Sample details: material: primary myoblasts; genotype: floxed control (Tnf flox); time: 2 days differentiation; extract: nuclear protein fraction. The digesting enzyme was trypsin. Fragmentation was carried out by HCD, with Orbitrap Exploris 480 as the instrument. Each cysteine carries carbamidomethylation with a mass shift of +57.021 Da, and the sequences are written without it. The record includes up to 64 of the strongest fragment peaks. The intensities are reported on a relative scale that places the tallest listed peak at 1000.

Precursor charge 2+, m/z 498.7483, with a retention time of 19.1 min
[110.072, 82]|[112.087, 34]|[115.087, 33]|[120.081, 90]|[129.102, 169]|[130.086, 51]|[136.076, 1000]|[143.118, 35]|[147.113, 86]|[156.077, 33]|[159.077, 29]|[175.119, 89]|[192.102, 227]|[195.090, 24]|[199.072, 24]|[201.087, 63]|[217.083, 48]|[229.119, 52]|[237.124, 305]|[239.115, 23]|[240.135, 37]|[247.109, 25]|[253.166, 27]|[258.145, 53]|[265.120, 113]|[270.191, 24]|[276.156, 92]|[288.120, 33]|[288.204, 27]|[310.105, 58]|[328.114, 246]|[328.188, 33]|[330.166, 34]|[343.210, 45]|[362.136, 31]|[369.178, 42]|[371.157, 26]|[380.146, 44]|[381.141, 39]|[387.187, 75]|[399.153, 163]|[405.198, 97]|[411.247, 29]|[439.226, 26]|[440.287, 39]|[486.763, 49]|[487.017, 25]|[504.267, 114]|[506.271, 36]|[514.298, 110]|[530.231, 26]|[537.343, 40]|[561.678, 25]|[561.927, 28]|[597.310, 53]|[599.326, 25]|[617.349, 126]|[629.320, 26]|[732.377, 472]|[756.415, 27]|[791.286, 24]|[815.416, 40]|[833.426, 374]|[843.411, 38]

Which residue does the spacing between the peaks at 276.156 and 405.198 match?
The spacing of 129.042 matches glutamate (E), whose residue mass is 129.043.

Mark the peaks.
147.11 [y1 +K], 276.16 [y2 +E], 405.20 [y3 +E], 504.27 [y4 +V], 617.35 [y5 +L], 732.38 [y6 +D], 833.43 [y7 +T], 265.12 [b2 +YT], 380.15 [b3 +D], 129.10 [y1-H2O], 130.09 [y1-NH3], 258.15 [y2-H2O], 387.19 [y3-H2O], 815.42 [y7-H2O], 247.11 [b2-H2O], 362.14 [b3-H2O], 237.12 [a2], 199.07 [int. TD-H2O], 217.08 [int. TD], 229.12 [int. DL], 328.19 [int. DLV], 330.17 [int. TDL], 136.08 [imm(Y)]

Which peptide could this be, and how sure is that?
1. YTDLVEEK, 99%